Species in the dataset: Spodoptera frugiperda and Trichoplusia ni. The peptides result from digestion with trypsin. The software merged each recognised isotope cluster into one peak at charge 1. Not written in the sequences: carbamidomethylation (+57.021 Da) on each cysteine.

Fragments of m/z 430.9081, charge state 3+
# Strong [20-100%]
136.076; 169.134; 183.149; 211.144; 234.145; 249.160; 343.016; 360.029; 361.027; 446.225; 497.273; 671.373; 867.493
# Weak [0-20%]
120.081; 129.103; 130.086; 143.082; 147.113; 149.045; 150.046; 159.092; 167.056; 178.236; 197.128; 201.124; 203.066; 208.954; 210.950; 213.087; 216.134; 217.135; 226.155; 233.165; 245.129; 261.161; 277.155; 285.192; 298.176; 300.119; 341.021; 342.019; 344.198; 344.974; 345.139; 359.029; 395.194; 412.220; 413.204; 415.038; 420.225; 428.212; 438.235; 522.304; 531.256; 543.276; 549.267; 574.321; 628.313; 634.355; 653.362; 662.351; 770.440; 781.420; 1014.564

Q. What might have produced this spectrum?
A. YLFPVPKPDSK
Confidence in the match: 0.99

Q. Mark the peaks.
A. y6 at 671.373, imm Y at 136.076, y4 at 446.225, a2 at 249.160, y2 at 234.145, y8 at 867.493, internal-PV-CO at 169.134, imm F at 120.081, internal-PK at 226.155, internal-PKPD at 438.235, y7 at 770.440, internal-FP at 245.129, y1-H2O at 129.103, y9 at 1014.564, b2 at 277.155, internal-PV at 197.128, internal-LF-CO at 233.165, y6-H2O at 653.362, internal-FP-CO at 217.135, y1 at 147.113, internal-DS at 203.066, y4-H2O at 428.212, internal-PVPKPD at 634.355, y2-H2O at 216.134, internal-LF at 261.161, internal-FPV at 344.198, y5 at 574.321, internal-PD at 213.087, internal-PDS at 300.119, y1-NH3 at 130.086

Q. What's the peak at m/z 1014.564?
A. m/z 1014.564: y9, the last 9 residues (FPVPKPDSK), charge 1+.